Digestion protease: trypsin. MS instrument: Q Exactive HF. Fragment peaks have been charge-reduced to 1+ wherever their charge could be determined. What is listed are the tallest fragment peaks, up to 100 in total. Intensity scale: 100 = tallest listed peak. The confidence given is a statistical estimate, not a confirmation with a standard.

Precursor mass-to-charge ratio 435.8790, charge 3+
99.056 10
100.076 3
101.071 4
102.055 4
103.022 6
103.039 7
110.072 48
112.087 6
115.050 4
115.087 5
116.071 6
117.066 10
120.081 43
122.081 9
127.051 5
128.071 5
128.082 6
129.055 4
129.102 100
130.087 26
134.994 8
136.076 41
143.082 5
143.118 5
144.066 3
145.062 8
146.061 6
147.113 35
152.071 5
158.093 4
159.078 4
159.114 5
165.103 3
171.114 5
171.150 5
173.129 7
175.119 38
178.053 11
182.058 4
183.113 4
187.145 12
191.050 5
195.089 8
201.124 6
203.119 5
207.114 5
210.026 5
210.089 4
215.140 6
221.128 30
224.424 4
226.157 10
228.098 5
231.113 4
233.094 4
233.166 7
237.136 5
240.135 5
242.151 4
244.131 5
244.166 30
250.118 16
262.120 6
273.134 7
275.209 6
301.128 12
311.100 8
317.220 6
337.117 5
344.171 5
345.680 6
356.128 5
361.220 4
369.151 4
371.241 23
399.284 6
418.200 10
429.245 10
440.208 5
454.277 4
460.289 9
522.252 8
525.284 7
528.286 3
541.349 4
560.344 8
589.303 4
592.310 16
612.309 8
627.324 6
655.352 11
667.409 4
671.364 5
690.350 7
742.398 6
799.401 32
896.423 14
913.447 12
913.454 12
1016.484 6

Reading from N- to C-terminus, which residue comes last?
Lysine (K)

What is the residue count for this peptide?
Number of residues: 13.

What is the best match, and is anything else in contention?
GSTFNGSSNHGIK
Confidence: 99%
Other possibilities: none found

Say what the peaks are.
Imm-H 110.072, a_2 117.066, Imm-F 120.081, b_2-H2O 127.051, y_1-H2O 129.102, y_1-NH3 130.087, b_2 145.062, y_1 147.113, y_3²⁺ 159.114, b_3-H2O 228.098, y_3 317.220, y_4 454.277, y_10-NH3²⁺ 522.252, y_6 655.352, y_7 742.398, y_8 799.401, y_9-NH3 896.423, y_9 913.447

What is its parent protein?
tRNA (guanine(10)-N(2))-methyltransferase (TRM11, Q12463, Saccharomyces cerevisiae), residues 406 to 418.

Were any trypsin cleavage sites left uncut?
Missed sites: 0.

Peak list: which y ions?
y1, y3, y4, y6, y7, y8 and y9.